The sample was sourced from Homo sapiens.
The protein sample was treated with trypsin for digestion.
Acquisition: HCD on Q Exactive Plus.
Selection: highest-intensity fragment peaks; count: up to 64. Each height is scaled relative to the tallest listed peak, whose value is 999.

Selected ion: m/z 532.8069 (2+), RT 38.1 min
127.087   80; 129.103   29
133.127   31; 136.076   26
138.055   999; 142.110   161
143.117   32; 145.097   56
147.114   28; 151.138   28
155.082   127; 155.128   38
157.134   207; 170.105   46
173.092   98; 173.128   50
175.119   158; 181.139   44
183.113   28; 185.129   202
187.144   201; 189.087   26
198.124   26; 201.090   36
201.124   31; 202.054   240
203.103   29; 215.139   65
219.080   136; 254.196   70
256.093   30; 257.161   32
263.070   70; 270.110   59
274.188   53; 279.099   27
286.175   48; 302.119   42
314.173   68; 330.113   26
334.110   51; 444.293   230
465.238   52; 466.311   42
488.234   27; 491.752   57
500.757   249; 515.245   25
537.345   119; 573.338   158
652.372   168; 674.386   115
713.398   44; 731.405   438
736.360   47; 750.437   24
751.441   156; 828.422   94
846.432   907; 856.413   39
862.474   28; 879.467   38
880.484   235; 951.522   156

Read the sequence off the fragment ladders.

At charge 2+, a precursor m/z of 532.8069 gives a neutral mass of 1063.599 Da.

Start at 19.018 (water plus a proton) and follow the y series from the C-terminus:
y1 181.139: +162.121 = R(+6.02)
y? 466.311: +285.172 = residues not identified by this step
y? 537.345: +71.034 = A
y? 652.372: +115.027 = D
y? 751.441: +99.069 = V
y? 880.484: +129.043 = E
y? 951.522: +71.038 = A
Last y -> MH+ (whole peptide): 113.08 = L/I

b-ion series, N-terminus onward, starting at 1.007 (a proton):
b2 185.129: +184.122 = a gap, perhaps A + L/I
b3 314.173: +129.044 = E

The steps fix LAEVDA{285.172}R[+6.0201], where a mass stands for residues that they leave open. L = Leu or Ile.

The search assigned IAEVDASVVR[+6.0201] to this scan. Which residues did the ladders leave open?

Gap 285.172 -> SVV (285.169)
Peptide mass: 1063.597 Da (calculated).

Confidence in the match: confident
Explained peaks:
a2: 157.134
y1: 181.139
b2: 185.129
a3: 286.175
b3: 314.173
y4: 466.311
y5: 537.345
y6: 652.372
y7: 751.441
y8-H2O: 862.474
y8: 880.484
y9: 951.522